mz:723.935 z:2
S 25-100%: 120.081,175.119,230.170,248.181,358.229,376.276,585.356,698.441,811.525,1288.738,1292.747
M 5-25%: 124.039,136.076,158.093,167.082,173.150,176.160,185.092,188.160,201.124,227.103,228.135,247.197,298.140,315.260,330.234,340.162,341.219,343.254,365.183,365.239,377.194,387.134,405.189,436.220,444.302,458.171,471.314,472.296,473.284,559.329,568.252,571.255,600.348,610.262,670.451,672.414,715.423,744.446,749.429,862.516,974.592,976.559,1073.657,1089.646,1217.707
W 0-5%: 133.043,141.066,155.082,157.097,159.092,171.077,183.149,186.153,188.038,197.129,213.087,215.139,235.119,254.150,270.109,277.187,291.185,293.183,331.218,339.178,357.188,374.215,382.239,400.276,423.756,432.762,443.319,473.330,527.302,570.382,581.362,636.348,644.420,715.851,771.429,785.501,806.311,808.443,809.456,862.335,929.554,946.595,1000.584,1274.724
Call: [TMT6plex]-QLNLLYVQAR - 99%
Theoretical neutral mass: 1445.8557 Da | Observed mass: 1445.855 Da | Specificity: one end was not made by the enzyme | Stretches of unproven order: Q8-A9
Ions assigned:
mz,ion
136.076,imm Y
158.093,y1-NH3
175.119,y1
230.170,tag ion
330.234,a1
341.219,LNL internal
357.188,y3-NH3
358.229,b1
374.215,y3
443.319,a2
471.314,b2
473.284,y4
585.356,b3
636.348,y5
670.451,a4
698.441,b4
715.423,precursor-NH3(2+)
749.429,y6
811.525,b5
862.516,y7
946.595,a6
974.592,b6
976.559,y8
1073.657,b7
1089.646,y9

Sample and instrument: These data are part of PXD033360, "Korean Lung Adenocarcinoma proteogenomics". Material from Homo sapiens was analysed. Sample conditions: material: lung tissue; clinical group: never-smoker lung adenocarcinoma without EGFR or ALK alteration; extract: tryptic peptides, high-pH reversed-phase fraction, global proteome; fraction: 19. The protein sample was treated with trypsin for digestion. Data were collected with HCD fragmentation on Q Exactive.